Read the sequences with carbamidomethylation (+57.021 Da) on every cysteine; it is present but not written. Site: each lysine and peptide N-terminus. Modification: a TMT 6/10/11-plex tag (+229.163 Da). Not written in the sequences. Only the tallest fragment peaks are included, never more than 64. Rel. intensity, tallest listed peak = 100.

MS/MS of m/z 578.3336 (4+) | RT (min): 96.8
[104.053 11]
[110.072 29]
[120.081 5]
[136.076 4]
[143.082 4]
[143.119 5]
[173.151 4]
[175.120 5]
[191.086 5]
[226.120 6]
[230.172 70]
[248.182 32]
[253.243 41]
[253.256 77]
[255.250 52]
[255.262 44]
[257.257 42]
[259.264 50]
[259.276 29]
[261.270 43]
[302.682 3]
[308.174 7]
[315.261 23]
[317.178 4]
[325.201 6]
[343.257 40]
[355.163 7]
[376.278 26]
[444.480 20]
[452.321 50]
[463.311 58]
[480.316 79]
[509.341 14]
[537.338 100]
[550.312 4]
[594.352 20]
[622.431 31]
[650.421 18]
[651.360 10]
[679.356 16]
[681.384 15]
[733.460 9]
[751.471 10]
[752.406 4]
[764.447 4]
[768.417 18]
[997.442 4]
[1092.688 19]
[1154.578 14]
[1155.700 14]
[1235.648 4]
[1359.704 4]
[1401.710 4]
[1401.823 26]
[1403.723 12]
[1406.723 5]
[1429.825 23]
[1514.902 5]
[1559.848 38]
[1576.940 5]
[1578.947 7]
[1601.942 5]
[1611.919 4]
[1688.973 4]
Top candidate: LHGLTPARPQELSSMSK
Estimated probability: 0.99
Next best: -
Modified residues: only the fixed ones
Formula: C95[13C]8H174N26[15N]2O29S
Calculated monoisotopic mass: 2309.2931 Da
From protein: Large ribosomal subunit protein eL34 (MGAL_10B086168, A0A8B6DFH3)
Protein positions: 74-90
Species: Mytilus galloprovincialis
Measured neutral mass: 2309.305 Da
Stretches of unproven order: P6-R8, P9-E11
Peak annotations:
[104.053 11] [imm M]
[110.072 29] [imm H]
[120.081 5] [?]
[136.076 4] [?]
[143.082 4] [?]
[143.119 5] [?]
[173.151 4] [?]
[175.120 5] [?]
[191.086 5] [?]
[226.120 6] [int PQ]
[230.172 70] [whole tag]
[248.182 32] [?]
[253.243 41] [?]
[253.256 77] [?]
[255.250 52] [?]
[255.262 44] [?]
[257.257 42] [?]
[259.264 50] [?]
[259.276 29] [?]
[261.270 43] [?]
[302.682 3] [?]
[308.174 7] [int HGL]
[315.261 23] [a1+]
[317.178 4] [?]
[325.201 6] [int PAR]
[343.257 40] [b1+]
[355.163 7] [int PQE]
[376.278 26] [y1+]
[444.480 20] [?]
[452.321 50] [a2+]
[463.311 58] [y2+]
[480.316 79] [b2+]
[509.341 14] [a3+]
[537.338 100] [b3+]
[550.312 4] [int PARPQ]
[594.352 20] [y3+]
[622.431 31] [a4+]
[650.421 18] [b4+]
[651.360 10] [?]
[679.356 16] [int PARPQE]
[681.384 15] [y4+]
[733.460 9] [b5-H2O+]
[751.471 10] [b5+]
[752.406 4] [?]
[764.447 4] [?]
[768.417 18] [y5+]
[997.442 4] [?]
[1092.688 19] [?]
[1154.578 14] [?]
[1155.700 14] [b9-NH3+]
[1235.648 4] [y9+]
[1359.704 4] [?]
[1401.710 4] [?]
[1401.823 26] [a11+]
[1403.723 12] [?]
[1406.723 5] [?]
[1429.825 23] [b11+]
[1514.902 5] [?]
[1559.848 38] [y12+]
[1576.940 5] [?]
[1578.947 7] [?]
[1601.942 5] [?]
[1611.919 4] [b13-H2O+]
[1688.973 4] [?]

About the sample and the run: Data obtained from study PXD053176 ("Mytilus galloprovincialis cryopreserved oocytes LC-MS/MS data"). Source organism: Mytilus galloprovincialis. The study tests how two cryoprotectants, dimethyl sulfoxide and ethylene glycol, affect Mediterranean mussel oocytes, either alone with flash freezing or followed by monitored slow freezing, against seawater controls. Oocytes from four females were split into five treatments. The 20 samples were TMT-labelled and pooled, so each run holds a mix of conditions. Recorded for this sample: material: oocytes; multiplexed conditions: seawater control, DMSO 1.5 M, ethylene glycol 1.5 M, each cryoprotectant with flash freezing or monitored slow freezing; fraction: 8. Proteolysis was carried out with trypsin. Spectra from LTQ Orbitrap Elite.